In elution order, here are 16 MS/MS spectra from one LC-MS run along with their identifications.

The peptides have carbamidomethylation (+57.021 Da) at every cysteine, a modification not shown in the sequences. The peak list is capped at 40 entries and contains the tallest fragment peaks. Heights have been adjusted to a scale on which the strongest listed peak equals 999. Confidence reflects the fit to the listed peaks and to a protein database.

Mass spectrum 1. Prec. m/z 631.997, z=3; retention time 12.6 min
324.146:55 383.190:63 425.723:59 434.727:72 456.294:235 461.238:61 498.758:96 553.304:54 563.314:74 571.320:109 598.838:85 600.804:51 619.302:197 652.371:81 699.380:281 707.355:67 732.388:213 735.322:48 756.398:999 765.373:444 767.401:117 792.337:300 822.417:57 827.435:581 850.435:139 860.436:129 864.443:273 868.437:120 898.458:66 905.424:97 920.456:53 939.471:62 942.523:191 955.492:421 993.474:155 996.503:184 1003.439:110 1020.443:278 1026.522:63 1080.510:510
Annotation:
- 456.294: y4
- 571.320: y5
- 699.380: y7
- 756.398: y8
- 827.435: y9
- 898.458: y10
- 955.492: y11
- 1026.522: y12
- 553.304: b6
- 652.371: b7
- 767.401: b8
- 868.437: b9
- 434.727: b9++
- 939.471: b10
- 996.503: b11
- 498.758: b11++
- 860.436: b20++
- 850.435: b9-H2O
- 425.723: b9-H2O++
- 461.238: b10-H2O++
- 383.190: PAVD internal
Proposed peptide: GAQKPAVDTAGAAGGADLAPR
Assignment confidence: very strong
Modified residues: none; Calculated monoisotopic mass: 1892.9704 Da; Precursor neutral mass: 1892.969 Da; Order taken from the database: G1-A6, G15-A16, L18-P20
Probably mixed in: ALSEVSDTTVSR, charge 2, m/z 632.83; its peaks: y5 563.314, y7 765.373, y8 864.443, y9 993.474, y10 1080.510

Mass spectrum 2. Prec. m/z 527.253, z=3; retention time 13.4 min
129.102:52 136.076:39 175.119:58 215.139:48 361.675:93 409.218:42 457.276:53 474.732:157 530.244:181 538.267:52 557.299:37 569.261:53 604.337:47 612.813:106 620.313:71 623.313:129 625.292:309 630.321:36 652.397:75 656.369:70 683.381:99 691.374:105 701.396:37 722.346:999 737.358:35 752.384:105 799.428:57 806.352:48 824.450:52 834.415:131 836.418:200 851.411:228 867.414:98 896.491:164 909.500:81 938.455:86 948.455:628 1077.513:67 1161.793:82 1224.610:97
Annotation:
- 175.119: y1
- 604.337: y5
- 691.374: y6
- 851.411: y7
- 948.455: y8
- 474.732: y8++
- 1077.513: y9
- 530.244: y9-H2O++
- 215.139: a2
Proposed peptide: LEIM[Oxidation]EPCSSVKDR
Assignment confidence: very strong
Modified residues: oxidation on M4; Calculated monoisotopic mass: 1578.7382 Da; Protein match: Cysteine synthase (A6XGU9); Precursor neutral mass: 1578.737 Da; Order taken from the database: L1-M4, S9-D12

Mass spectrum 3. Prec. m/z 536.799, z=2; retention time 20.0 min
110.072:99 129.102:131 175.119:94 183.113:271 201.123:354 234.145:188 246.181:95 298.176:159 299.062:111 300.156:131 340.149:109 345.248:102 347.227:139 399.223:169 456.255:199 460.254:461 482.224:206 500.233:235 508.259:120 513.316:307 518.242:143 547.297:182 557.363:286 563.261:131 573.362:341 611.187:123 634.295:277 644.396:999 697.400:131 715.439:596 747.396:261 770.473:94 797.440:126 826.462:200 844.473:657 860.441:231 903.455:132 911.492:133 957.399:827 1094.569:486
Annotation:
- 246.181: y2
- 345.248: y3
- 573.362: y5
- 644.396: y6
- 715.439: y7
- 844.473: y8
- 500.233: b5
- 129.102: y1-H2O
- 826.462: y8-H2O
- 340.149: b3-H2O
- 482.224: b5-H2O
- 201.123: a2
- 300.156: VEA internal
- 399.223: AIDV internal
Proposed peptide: EVEAAIDVVK
Assignment confidence: very strong
Modified residues: none; Calculated monoisotopic mass: 1071.5812 Da; Protein match: Clathrin/coatomer adaptor adaptin-like N-terminal domain-containing protein (PPAR00522_LOCUS16771, A0A7S0VJ97); Precursor neutral mass: 1071.583 Da; Order taken from the database: E1-V2, I6-D7, V9-K10

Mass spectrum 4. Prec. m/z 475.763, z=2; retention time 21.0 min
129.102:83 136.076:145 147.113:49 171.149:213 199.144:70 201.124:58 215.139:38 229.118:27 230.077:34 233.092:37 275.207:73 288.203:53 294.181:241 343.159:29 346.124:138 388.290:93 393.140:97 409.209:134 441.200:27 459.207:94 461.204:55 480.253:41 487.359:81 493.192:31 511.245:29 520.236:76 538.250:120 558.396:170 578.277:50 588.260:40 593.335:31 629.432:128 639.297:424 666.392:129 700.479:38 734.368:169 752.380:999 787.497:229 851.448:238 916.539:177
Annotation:
- 147.113: y1
- 294.181: y2
- 409.209: y3
- 538.250: y4
- 639.297: y5
- 752.380: y6
- 851.448: y7
- 199.144: b2
- 129.102: y1-H2O
- 520.236: y4-H2O
- 734.368: y6-H2O
- 171.149: a2
- 215.139: LT internal
- 346.124: TED internal
- 459.207: LTED internal
- 493.192: TEDF internal
Proposed peptide: VVLTEDFK
Assignment confidence: very strong
Modified residues: none; Calculated monoisotopic mass: 949.5120 Da; Protein match: Enoyl reductase (ER) domain-containing protein (PPAR00522_LOCUS15430, A0A7S0VAU5); Precursor neutral mass: 949.511 Da; Order taken from the database: none

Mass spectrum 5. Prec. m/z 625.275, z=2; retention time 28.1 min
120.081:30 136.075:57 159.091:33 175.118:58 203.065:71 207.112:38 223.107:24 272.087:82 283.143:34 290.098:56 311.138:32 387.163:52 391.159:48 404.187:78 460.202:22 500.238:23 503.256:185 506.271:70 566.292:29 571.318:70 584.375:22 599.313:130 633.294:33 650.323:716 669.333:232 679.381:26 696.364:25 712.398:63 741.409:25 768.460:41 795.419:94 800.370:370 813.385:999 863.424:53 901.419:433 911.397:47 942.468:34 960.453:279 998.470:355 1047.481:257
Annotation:
- 175.118: y1
- 404.187: y3
- 503.256: y4
- 650.323: y5
- 813.385: y6
- 960.453: y7
- 1047.481: y8
- 203.065: b2
- 290.098: b3
- 387.163: y3-NH3
- 633.294: y5-NH3
- 272.087: b3-H2O
- 283.143: FY-CO internal
- 311.138: FY internal
- 120.081: imm. F
- 136.075: imm. Y
Proposed peptide: SDSFYFVNDR
Assignment confidence: very strong
Modified residues: none; Calculated monoisotopic mass: 1248.5411 Da; Protein match: GMP phosphodiesterase delta subunit domain-containing protein (PPAR00522_LOCUS244, A0A7S0UIK8); Precursor neutral mass: 1248.535 Da; Order taken from the database: S1-D2, N8-D9

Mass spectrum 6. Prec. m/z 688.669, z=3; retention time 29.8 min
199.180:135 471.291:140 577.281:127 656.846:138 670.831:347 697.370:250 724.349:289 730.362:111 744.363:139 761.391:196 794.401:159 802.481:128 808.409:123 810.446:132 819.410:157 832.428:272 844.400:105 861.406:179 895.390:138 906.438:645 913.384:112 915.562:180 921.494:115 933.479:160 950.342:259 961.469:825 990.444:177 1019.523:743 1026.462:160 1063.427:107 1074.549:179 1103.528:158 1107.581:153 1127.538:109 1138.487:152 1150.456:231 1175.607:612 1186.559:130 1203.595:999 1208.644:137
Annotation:
- 577.281: y5
- 724.349: y6
- 861.406: y7
- 990.444: y8
- 1103.528: y9
- 761.391: b6
- 832.428: b7
- 961.469: b8
- 1074.549: b9
- 1203.595: b10
- 670.831: b11++
- 744.363: b12++
- 1186.559: b10-NH3
- 933.479: a8
- 1175.607: a10
Proposed peptide: VREFTQAEIEHFVSEDK
Assignment confidence: strong
Modified residues: none; Calculated monoisotopic mass: 2062.9960 Da; Protein match: glycine--tRNA ligase (PPAR00522_LOCUS5943, A0A7S0YAM2); Precursor neutral mass: 2062.985 Da; Order taken from the database: V1-Q6, V13-K17

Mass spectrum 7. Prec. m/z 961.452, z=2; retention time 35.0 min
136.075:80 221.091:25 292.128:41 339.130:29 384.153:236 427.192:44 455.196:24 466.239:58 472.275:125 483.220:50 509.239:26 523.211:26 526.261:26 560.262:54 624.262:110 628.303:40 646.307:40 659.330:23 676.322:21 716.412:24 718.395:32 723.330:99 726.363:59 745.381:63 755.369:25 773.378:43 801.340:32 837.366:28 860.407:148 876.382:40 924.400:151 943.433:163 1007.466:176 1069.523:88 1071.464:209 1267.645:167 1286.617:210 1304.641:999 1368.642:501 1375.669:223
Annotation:
- 523.211: y4
- 624.262: y5
- 723.330: y6
- 837.366: y7
- 924.400: y8
- 1071.464: y9
- 1368.642: y12
- 221.091: b2
- 384.153: b3
- 483.220: b4
- 560.262: y5-CH4SO
- 659.330: y6-CH4SO
- 773.378: y7-CH4SO
- 860.407: y8-CH4SO
- 1007.466: y9-CH4SO
- 1304.641: y12-CH4SO
- 676.322: y12-NH3++
- 1375.669: y13-CH4SO
- 136.075: imm. Y
Proposed peptide: GYYVAPTVFSNVTDNM[Oxidation]K
Assignment confidence: very strong
Modified residues: oxidation on M16; Calculated monoisotopic mass: 1920.8928 Da; Protein match: Aldehyde dehydrogenase domain-containing protein (PPAR00522_LOCUS17301, A0A7S0VE95); Precursor neutral mass: 1920.889 Da; Order taken from the database: G1-Y2, P6-V8, D14-K17

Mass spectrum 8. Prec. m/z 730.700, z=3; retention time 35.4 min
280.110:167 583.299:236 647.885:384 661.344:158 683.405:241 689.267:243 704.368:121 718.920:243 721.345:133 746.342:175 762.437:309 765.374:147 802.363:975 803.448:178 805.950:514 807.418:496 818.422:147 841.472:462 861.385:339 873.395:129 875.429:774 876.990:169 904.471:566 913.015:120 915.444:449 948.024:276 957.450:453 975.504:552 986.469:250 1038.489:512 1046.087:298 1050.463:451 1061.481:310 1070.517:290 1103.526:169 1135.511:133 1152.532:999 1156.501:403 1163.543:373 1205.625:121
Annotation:
- 661.344: y6
- 904.471: y9
- 975.504: y10
- 802.363: b7
- 915.444: b8
- 986.469: b9
Proposed peptide: LPEFDAEIATQATAAAEKGEK
Assignment confidence: strong
Modified residues: none; Calculated monoisotopic mass: 2189.0852 Da; Protein match: Homoserine dehydrogenase (PPAR00522_LOCUS6714, A0A7S0YDF7); Precursor neutral mass: 2189.078 Da; Order taken from the database: L1-E7, T10-Q11, T13-A15, A16-K21
Probably mixed in: CFNYGNWETLR, charge 2, m/z 730.32; its peaks: y5 704.368, y7 875.429, y8 1038.489, y9 1152.532

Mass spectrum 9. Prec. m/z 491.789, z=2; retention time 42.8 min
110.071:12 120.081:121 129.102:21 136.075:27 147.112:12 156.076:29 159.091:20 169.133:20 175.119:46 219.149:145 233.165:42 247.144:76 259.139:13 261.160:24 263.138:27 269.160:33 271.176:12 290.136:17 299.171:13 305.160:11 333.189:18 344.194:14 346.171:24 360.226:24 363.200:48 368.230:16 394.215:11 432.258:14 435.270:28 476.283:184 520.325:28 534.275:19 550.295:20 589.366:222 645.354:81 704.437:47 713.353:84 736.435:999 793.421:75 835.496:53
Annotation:
- 175.119: y1
- 363.200: y3
- 476.283: y4
- 589.366: y5
- 736.435: y6
- 835.496: y7
- 247.144: b2
- 394.215: b3
- 259.139: y2-NH3
- 346.171: y3-NH3
- 219.149: a2
- 233.165: FL-CO internal
- 261.160: FL internal
- 360.226: VFL internal
- 120.081: imm. F
Proposed peptide: FVFLLSTR
Assignment confidence: very strong
Modified residues: none; Calculated monoisotopic mass: 981.5648 Da; Protein match: Uncharacterized protein (PPAR00522_LOCUS17364, A0A7S0YKU7); Precursor neutral mass: 981.563 Da; Order taken from the database: S6-T7

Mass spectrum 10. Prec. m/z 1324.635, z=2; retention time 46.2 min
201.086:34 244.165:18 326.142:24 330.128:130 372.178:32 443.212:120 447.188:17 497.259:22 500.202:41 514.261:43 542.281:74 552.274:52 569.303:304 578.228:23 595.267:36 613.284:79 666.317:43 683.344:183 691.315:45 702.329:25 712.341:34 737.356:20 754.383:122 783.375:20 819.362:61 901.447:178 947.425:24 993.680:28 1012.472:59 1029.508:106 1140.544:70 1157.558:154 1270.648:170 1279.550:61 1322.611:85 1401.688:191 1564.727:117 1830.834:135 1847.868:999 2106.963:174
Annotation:
- 244.165: y2
- 569.303: y5
- 683.344: y6
- 754.383: y7
- 901.447: y8
- 1029.508: y9
- 1157.558: y10
- 1270.648: y11
- 1401.688: y12
- 1847.868: y16
- 2106.963: y19
- 201.086: b2
- 330.128: b3
- 443.212: b4
- 542.281: b5
- 552.274: y5-NH3
- 666.317: y6-NH3
- 737.356: y7-NH3
- 1012.472: y9-NH3
- 1140.544: y10-NH3
- 1830.834: y16-NH3
- 326.142: NPN internal
- 372.178: EEL internal
- 447.188: PDAY internal
- 578.228: PDAYM internal
Proposed peptide: AEELVASTPDAYMLQQFANPNNPK
Assignment confidence: very strong
Modified residues: none; Calculated monoisotopic mass: 2647.2588 Da; Protein match: Cysteine synthase (A6XGU9); Precursor neutral mass: 2647.255 Da; Order taken from the database: A1-E2, A6-T8, P9-Y12, P20-N22, P23-K24

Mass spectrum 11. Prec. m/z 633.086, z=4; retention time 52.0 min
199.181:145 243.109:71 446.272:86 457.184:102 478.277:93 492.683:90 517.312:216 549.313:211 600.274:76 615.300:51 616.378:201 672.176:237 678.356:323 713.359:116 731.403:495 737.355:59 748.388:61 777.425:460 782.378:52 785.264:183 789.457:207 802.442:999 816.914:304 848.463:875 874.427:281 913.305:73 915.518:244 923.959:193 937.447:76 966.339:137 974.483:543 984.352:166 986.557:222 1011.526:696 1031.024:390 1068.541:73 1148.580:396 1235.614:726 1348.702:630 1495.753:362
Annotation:
- 478.277: y4
- 549.313: y5
- 678.356: y6
- 777.425: y7
- 848.463: y8
- 1011.526: y9
- 1148.580: y10
- 1235.614: y11
- 1348.702: y12
- 1495.753: y13
- 748.388: y13++
- 816.914: y14++
- 874.427: y15++
- 923.959: y16++
- 974.483: y17++
- 1031.024: y18++
- 199.181: a2
- 243.109: NQ internal
Proposed peptide: LINQLTVDHFLSHYAVEAGFVR
Assignment confidence: very strong
Modified residues: none; Calculated monoisotopic mass: 2528.3176 Da; Protein match: MI domain-containing protein (PPAR00522_LOCUS18291, A0A7S0VHJ9); Precursor neutral mass: 2528.315 Da; Order taken from the database: L1-Q4, G19-R22

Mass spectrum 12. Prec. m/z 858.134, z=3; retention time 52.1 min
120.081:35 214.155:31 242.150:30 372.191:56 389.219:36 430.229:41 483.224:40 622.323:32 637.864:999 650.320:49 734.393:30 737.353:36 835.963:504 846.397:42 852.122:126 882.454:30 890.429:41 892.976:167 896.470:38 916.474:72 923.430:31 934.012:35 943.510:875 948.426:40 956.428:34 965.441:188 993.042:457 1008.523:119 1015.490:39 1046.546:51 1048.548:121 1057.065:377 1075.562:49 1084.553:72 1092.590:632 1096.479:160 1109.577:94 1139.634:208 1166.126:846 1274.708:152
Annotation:
- 1274.708: y11
- 637.864: y11++
- 835.963: y15++
- 892.976: y16++
- 943.510: y17++
- 993.042: y18++
- 1057.065: y19++
- 1092.590: y20++
- 1166.126: y21++
- 242.150: b2
- 389.219: b3
- 1048.548: y19-NH3++
- 372.191: b3-NH3
- 214.155: a2
- 852.122: precursor-H2O+++
- 120.081: imm. F
Proposed peptide: QLFAQVTNPAIDPFREAVVTSLR
Assignment confidence: strong
Modified residues: none; Calculated monoisotopic mass: 2571.3809 Da; Precursor neutral mass: 2571.380 Da; Order taken from the database: Q1-L2, P9-D12, P13-R23

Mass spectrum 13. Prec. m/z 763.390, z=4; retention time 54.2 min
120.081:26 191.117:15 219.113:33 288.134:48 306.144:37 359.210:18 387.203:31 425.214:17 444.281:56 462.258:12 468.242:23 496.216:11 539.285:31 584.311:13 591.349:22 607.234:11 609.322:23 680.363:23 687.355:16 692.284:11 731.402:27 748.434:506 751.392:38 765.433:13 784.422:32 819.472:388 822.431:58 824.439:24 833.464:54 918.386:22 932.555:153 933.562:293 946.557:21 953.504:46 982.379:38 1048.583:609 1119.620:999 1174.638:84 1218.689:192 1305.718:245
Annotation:
- 444.281: y4
- 591.349: y5
- 833.464: y7
- 946.557: y8
- 1174.638: y10
- 765.433: y13++
- 607.234: b5
- 982.379: b8
- 918.386: b8-CH4SO
- 120.081: imm. F
Proposed peptide: KDM[Oxidation]TDM[Oxidation]LDFAALHNIKPMIELFPLSK
Assignment confidence: strong
Modified residues: oxidation on M3 and oxidation on M6; Calculated monoisotopic mass: 3049.5327 Da; Protein match: Alcohol dehydrogenase-like C-terminal domain-containing protein (PPAR00522_LOCUS15429, A0A7S0V6N0); Precursor neutral mass: 3049.531 Da; Order taken from the database: K1-D5, M6-D8, F9-H13, N14-K16, P17-M18, E20-L21, P23-K26
Probably mixed in: FASVADLAPLLYSR, charge 2, m/z 761.92; its peaks: b2 219.113, b3 306.144, y3 425.214, y6 748.434, y8 932.555

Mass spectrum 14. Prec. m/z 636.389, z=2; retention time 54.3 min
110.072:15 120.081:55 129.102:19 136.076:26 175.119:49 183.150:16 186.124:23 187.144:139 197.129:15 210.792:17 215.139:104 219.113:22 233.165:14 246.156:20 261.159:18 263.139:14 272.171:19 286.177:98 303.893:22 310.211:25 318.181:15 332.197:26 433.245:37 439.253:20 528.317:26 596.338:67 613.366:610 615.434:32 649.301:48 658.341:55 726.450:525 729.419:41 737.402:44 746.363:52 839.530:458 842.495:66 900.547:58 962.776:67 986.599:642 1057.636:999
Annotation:
- 175.119: y1
- 613.366: y5
- 726.450: y6
- 839.530: y7
- 986.599: y8
- 1057.636: y9
- 215.139: b2
- 286.177: b3
- 433.245: b4
- 596.338: y5-NH3
- 197.129: b2-H2O
- 528.317: b5-H2O
- 187.144: a2
- 219.113: AF internal
- 233.165: FI-CO internal
- 261.159: FI internal
- 310.211: IPV internal
- 332.197: LAF internal
- 439.253: PVIE internal
- 120.081: imm. F
Proposed peptide: TLAFIIPVIER
Assignment confidence: very strong
Modified residues: none; Calculated monoisotopic mass: 1270.7649 Da; Protein match: RNA helicase (PPAR00522_LOCUS215, A0A7S0ULS1); Precursor neutral mass: 1270.763 Da; Order taken from the database: T1-L2, P7-E10

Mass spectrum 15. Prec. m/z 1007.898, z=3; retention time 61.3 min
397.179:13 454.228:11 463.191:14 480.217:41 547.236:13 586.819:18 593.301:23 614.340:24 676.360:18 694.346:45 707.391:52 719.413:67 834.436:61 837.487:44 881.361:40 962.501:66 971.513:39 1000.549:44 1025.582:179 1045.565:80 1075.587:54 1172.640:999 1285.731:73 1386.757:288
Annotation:
- 719.413: y6
- 834.436: y7
- 962.501: y8
- 1075.587: y9
- 1172.640: y10
- 586.819: y10++
- 1285.731: y11
- 1386.757: y12
- 614.340: b6
- 1025.582: b10
- 837.487: b8-H2O
- 397.179: PGGNA internal
- 454.228: PLQD internal
Proposed peptide: TDGKLVQIGIPGGNATITLPLQDIVFGQR
Assignment confidence: strong
Modified residues: none; Calculated monoisotopic mass: 3020.6659 Da; Protein match: Alcohol dehydrogenase-like C-terminal domain-containing protein (PPAR00522_LOCUS15429, A0A7S0V6N0); Precursor neutral mass: 3020.672 Da; Order taken from the database: T1-V6, Q7-I10, P11-I17, I24-R29

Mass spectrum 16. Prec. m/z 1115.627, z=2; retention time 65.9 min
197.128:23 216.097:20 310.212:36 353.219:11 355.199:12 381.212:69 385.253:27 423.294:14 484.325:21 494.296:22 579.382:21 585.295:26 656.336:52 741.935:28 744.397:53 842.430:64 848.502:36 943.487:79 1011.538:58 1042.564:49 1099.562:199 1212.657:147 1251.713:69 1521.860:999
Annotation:
- 585.295: y5
- 656.336: y6
- 842.430: y8
- 943.487: y9
- 1042.564: y10
- 1099.562: y11
- 1212.657: y12
- 1521.860: y15
- 216.097: b2
- 197.128: PV internal
- 310.212: PVL internal
- 381.212: PSPV internal
- 423.294: LPVL internal
- 494.296: PSPVL internal
- 579.382: PVLLGV internal
Proposed peptide: SQPSPVLPVLLGVTSVAYGAFK
Assignment confidence: strong
Modified residues: none; Calculated monoisotopic mass: 2229.2409 Da; Protein match: SAC domain-containing protein (PPAR00522_LOCUS1288, A0A7S0URE1); Precursor neutral mass: 2229.239 Da; Order taken from the database: S1-Q2, P3-L7, P8-L10, S15-V16, Y18-K22

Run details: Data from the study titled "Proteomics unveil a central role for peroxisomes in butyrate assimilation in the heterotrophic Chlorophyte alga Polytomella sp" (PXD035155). Sample species: Polytomella sp. SAG 198.80. Conditions of this sample: strain: SAG 198.80; material: cells; medium: HBP medium with butyrate (1 gC/L); time: exponential growth phase. Digestion was done with trypsin. Acquisition instrument: Q Exactive HF.